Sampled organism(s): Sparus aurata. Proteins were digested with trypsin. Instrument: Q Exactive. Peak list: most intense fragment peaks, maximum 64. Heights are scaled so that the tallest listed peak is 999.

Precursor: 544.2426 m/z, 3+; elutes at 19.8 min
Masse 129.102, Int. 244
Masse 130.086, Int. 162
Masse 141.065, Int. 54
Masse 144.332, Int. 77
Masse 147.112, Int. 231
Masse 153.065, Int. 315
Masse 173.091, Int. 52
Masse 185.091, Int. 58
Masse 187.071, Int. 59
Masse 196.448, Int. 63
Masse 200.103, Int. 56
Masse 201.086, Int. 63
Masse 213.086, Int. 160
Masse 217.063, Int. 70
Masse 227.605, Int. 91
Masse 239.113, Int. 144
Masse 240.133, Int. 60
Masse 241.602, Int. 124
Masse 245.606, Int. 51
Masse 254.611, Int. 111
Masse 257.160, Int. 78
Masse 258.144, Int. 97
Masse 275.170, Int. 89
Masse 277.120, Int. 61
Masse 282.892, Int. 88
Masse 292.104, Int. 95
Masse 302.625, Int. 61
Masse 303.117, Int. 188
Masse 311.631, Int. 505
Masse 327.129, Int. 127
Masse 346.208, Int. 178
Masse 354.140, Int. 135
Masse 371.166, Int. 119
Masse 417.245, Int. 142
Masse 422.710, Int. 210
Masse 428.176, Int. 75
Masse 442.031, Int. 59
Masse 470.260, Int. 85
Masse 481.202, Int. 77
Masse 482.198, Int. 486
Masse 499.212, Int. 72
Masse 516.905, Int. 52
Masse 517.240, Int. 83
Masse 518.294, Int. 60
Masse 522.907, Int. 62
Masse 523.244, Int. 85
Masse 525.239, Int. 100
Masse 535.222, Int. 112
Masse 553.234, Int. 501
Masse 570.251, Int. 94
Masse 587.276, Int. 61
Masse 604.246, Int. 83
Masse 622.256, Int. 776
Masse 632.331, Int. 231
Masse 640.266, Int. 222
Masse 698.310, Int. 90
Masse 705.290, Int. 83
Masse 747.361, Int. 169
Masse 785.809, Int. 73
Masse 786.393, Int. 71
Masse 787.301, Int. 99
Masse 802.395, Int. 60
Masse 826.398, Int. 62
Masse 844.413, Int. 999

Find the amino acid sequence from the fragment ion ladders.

The precursor at m/z 544.2426 with charge 3+ has a neutral mass of 1629.706 Da.

Series: y; read from: C-terminus; start: water plus a proton (19.018):
y1 147.112: +128.094 = K
y2 275.170: +128.058 = Q
y3 346.208: +71.038 = A
y4 417.245: +71.037 = A
y5 518.294: +101.049 = T
y6 632.331: +114.037 = N
y7 747.361: +115.030 = D
y8 844.413: +97.052 = P
Going from the last y ion to the whole peptide (MH+): 786.30 = a gap of unknown composition

Starting from a proton (1.007), the b series reads from the N-terminus:
b2 239.113: +238.106 = perhaps H + T (order unknown)
b3 354.140: +115.027 = D
b4 482.198: +128.058 = Q
b5 553.234: +71.036 = A
b6 640.266: +87.032 = S
b7 787.301: +147.035 = M(+15.99)

These steps get as far as [238.106 Da]DQASM[Oxidation]PDNTAAQK, leaving the gaps open.

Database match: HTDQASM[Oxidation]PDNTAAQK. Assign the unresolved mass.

Gap 238.106 -> HT (238.107)
Its calculated mass is 1629.705 Da, and the precursor gives 1629.706.

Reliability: firm, 99%
Assigned peaks:
| m/z | ion |
|---|---|
| 129.102 | y1-H2O |
| 130.086 | y1-NH3 |
| 147.112 | y1 |
| 173.091 | internal-TA |
| 185.091 | internal-PD-CO |
| 200.103 | internal-QA |
| 213.086 | internal-PD |
| 239.113 | b2 |
| 241.602 | b4²⁺ |
| 257.160 | y2-H2O |
| 258.144 | y2-NH3 |
| 275.170 | y2 |
| 277.120 | b5²⁺ |
| 311.631 | b6-H2O²⁺ |
| 327.129 | internal-PDN |
| 346.208 | y3 |
| 354.140 | b3 |
| 417.245 | y4 |
| 422.710 | y8²⁺ |
| 428.176 | internal-PDNT |
| 482.198 | b4 |
| 499.212 | internal-PDNTA |
| 518.294 | y5 |
| 522.907 | parent-CH4SO³⁺ |
| 523.244 | parent-CH4SO³⁺ 13C |
| 525.239 | a5 |
| 535.222 | b5-H2O |
| 553.234 | b5 |
| 570.251 | internal-PDNTAA |
| 622.256 | b6-H2O |
| 632.331 | y6 |
| 640.266 | b6 |
| 747.361 | y7 |
| 787.301 | b7 |
| 826.398 | y8-H2O |
| 844.413 | y8 |